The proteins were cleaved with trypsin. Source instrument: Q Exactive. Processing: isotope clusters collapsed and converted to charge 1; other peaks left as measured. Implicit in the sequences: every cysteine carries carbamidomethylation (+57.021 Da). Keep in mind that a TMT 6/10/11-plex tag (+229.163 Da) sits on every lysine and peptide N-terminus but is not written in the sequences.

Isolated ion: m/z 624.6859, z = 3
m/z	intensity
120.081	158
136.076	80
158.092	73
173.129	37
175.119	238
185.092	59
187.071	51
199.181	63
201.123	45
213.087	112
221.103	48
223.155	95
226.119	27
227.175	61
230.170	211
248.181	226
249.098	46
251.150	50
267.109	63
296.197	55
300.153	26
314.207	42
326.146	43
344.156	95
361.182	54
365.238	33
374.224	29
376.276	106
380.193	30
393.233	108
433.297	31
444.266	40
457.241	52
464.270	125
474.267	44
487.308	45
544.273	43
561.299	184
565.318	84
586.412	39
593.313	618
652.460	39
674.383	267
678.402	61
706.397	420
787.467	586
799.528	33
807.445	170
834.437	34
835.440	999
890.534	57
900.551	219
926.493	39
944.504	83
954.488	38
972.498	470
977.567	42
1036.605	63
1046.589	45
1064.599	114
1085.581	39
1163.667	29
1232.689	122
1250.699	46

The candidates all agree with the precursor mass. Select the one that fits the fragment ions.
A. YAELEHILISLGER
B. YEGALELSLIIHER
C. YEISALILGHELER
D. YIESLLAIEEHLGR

Answer: A
Compare the matched b and y ions: 14 for A, 2 for B, 2 for C and 2 for D.

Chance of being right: 0.99
Peaks accounted for:
175.119,y1
361.182,y3
474.267,y4
561.299,y5
674.383,y6
787.467,y7
900.551,y8
393.233,b1
464.270,b2
593.313,b3
706.397,b4
835.440,b5
972.498,b6
1085.581,b7
158.092,y1-NH3
344.156,y3-NH3
457.241,y4-NH3
544.273,y5-NH3
954.488,b6-H2O
365.238,a1
565.318,a3
678.402,a4
807.445,a5
944.504,a6
173.129,int(IS-CO)
187.071,int(GE)
199.181,int(IL-CO)
201.123,int(IS)
223.155,int(HI-CO)
227.175,int(IL)
249.098,int(EH-H2O)
251.150,int(HI)
267.109,int(EH)
296.197,int(LIS-H2O)
300.153,int(LGE)
314.207,int(LIS)
380.193,int(LEH)
136.076,immonium Y
230.170,whole tag